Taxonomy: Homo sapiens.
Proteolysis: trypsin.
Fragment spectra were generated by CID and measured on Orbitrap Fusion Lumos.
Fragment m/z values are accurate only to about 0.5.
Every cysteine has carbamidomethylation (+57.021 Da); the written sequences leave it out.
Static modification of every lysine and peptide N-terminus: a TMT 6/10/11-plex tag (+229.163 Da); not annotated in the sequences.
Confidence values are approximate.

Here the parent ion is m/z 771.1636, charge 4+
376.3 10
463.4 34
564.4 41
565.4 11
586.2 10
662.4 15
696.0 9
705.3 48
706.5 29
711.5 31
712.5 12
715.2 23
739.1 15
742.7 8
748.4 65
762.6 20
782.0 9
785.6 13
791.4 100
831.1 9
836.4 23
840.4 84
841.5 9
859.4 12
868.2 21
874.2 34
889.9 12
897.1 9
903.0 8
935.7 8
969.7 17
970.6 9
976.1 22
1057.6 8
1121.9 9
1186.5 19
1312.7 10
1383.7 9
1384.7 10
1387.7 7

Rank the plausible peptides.
ADRETVAVKPTENNEEEFTSK (secure)

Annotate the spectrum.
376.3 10 y1
463.4 34 y2
564.4 41 y3
565.4 11 y3 M+1
586.2 10 b12(3+)
662.4 15 b14(3+)
696.0 9 ?
705.3 48 b15(3+)
706.5 29 ?
711.5 31 y4
712.5 12 y4 M+1
715.2 23 b9(2+)
739.1 15 ?
742.7 8 ?
748.4 65 b16(3+)
762.6 20 ?
782.0 9 ?
785.6 13 ?
791.4 100 b17(3+)
831.1 9 ?
836.4 23 ?
840.4 84 y5
841.5 9 y5 M+1
859.4 12 ?
868.2 21 ?
874.2 34 b19(3+)
889.9 12 y19(3+)
897.1 9 ?
903.0 8 b20(3+)
935.7 8 b13(2+)
969.7 17 y6
970.6 9 y6 M+1
976.1 22 ?
1057.6 8 ?
1121.9 9 b16(2+)
1186.5 19 b17(2+)
1312.7 10 ?
1383.7 9 ?
1384.7 10 ?
1387.7 7 ?

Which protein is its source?
Eukaryotic translation initiation factor 5B (EIF5B, O60841), residues 74 to 94.

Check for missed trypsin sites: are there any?
The enzyme failed to cut after R3, giving a count of 1.

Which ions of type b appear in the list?
b9, b12, b13, b14, b15, b16, b17, b19 and b20.